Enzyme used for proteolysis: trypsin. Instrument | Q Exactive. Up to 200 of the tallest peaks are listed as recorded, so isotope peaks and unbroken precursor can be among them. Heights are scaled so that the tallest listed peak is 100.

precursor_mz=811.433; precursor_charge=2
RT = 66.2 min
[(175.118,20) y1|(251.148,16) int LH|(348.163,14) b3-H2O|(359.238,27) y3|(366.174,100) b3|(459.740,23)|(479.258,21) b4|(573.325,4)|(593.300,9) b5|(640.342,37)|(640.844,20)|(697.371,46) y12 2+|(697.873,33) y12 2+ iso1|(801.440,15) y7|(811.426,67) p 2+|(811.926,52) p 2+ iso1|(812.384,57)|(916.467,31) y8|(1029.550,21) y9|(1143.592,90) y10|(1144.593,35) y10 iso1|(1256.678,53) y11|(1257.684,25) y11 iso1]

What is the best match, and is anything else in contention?
DLHLNLDEVVDIAR - very high

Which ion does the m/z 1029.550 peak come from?
At m/z 1029.550: y9, corresponding to the last 9 residues (LDEVVDIAR), charge 1+.